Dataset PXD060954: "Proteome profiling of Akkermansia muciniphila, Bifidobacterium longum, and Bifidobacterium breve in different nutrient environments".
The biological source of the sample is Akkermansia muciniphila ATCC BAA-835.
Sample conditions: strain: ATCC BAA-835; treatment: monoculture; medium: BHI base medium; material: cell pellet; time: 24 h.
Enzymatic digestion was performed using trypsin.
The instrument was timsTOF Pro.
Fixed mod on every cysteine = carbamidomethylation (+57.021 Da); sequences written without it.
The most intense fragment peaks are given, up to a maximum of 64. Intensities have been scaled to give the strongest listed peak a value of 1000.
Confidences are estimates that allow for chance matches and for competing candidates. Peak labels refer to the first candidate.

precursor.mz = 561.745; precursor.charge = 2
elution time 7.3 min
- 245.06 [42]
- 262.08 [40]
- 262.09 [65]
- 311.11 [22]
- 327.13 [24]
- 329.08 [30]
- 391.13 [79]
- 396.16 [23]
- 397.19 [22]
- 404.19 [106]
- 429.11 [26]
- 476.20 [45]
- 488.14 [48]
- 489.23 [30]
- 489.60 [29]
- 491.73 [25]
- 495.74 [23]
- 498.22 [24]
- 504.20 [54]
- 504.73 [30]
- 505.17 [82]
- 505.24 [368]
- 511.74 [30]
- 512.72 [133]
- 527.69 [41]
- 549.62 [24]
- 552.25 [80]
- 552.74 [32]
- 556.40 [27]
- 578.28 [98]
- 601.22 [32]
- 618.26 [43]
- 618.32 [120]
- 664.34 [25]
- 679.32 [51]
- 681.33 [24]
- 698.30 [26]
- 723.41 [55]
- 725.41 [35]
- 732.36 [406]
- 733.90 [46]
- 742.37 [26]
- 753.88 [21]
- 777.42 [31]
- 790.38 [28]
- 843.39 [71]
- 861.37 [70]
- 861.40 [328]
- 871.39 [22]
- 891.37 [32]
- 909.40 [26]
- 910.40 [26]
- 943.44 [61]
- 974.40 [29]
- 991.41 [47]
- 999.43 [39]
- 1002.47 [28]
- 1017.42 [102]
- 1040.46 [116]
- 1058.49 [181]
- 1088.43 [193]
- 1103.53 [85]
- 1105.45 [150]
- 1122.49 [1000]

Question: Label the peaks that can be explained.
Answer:
  404.19 y3 +NDR
  505.24 y4 +T
  618.32 y5 +L
  732.36 y6 +N
  861.40 y7 +E
  504.73 y8++ +M(+15.99)
  262.09 b2 +NM(+15.99)
  391.13 b3 +E
  505.17 b4 +N
  618.26 b5 +L
  843.39 y7-H2O
  991.41 y8-NH3
  245.06 b2-NH3
  327.13 b3-CH4SO
  488.14 b4-NH3
  601.22 b5-NH3
  552.74 parent-H2O++

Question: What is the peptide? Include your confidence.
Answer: NM(+15.99)ENLTNDR
Assignment confidence: 0.99

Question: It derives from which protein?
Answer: Glycoside hydrolase family 31 (Amuc_1008, B2UQU9), residues 1243 to 1251.

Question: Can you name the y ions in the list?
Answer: y3, y4, y5, y6, y7 and y8.

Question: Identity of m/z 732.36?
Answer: m/z 732.36 corresponds to y6, i.e. the last 6 residues (NLTNDR), charge 1+.

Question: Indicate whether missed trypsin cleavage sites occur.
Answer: None present.